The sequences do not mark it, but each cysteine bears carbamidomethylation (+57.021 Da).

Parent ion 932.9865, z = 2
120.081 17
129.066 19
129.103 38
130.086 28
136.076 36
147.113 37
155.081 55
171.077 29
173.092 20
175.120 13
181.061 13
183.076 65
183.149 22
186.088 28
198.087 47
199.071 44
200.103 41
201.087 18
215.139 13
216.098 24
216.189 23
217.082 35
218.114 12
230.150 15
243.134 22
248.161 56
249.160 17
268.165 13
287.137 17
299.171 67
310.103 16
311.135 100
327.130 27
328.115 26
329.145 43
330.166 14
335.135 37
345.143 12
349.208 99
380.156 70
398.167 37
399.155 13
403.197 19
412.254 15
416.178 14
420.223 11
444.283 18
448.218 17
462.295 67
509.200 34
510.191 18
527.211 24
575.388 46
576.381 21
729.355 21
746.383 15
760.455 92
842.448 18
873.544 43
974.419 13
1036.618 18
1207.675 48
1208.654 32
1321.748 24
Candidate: EAQSELGNYIGQLLTTK (near certain, 99%)
Molecular formula: C81H133N21O29 | Calculated monoisotopic mass: 1863.9578 Da | Precursor mass error: +0.3 ppm | Precursor neutral mass: 1863.958 Da
Annotation:
120.081 17 n/a
129.066 19 n/a
129.103 38 y1-H2O
130.086 28 y1-NH3
136.076 36 imm Y
147.113 37 y1
155.081 55 n/a
171.077 29 n/a
173.092 20 a2
175.120 13 n/a
181.061 13 n/a
183.076 65 b2-H2O
183.149 22 n/a
186.088 28 internal GQ
198.087 47 internal QS-H2O
199.071 44 internal SE-H2O
200.103 41 internal AQ
201.087 18 b2
215.139 13 internal LT
216.098 24 internal QS
216.189 23 n/a
217.082 35 internal SE
218.114 12 n/a
230.150 15 y2-H2O
243.134 22 internal EL
248.161 56 y2
249.160 17 n/a
268.165 13 n/a
287.137 17 internal AQS
299.171 67 internal IGQ
310.103 16 n/a
311.135 100 b3-H2O
327.130 27 internal QSE-H2O
328.115 26 n/a
329.145 43 b3
330.166 14 internal SEL
335.135 37 internal GNY
345.143 12 internal QSE
349.208 99 y3
380.156 70 n/a
398.167 37 b4-H2O
399.155 13 b4-NH3
403.197 19 n/a
412.254 15 internal IGQL
416.178 14 b4
420.223 11 n/a
444.283 18 y4-H2O
448.218 17 internal LGNY
462.295 67 y4
509.200 34 n/a
510.191 18 n/a
527.211 24 b5-H2O
575.388 46 n/a
576.381 21 n/a
729.355 21 n/a
746.383 15 n/a
760.455 92 y7
842.448 18 n/a
873.544 43 y8
974.419 13 b9-H2O
1036.618 18 y9
1207.675 48 y11
1208.654 32 n/a
1321.748 24 n/a

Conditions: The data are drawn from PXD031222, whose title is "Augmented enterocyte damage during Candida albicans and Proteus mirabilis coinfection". The study's record names Candida albicans and Proteus mirabilis HI4320. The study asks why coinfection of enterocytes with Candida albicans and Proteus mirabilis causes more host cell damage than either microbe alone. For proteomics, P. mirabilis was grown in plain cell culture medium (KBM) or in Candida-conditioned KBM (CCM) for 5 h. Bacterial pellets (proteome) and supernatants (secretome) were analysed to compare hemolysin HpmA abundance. Experimental condition: strain: HI4320; medium: KBM cell culture medium; treatment: none (unconditioned medium); time: 5 h. Protease: trypsin. The instrument was Q Exactive HF.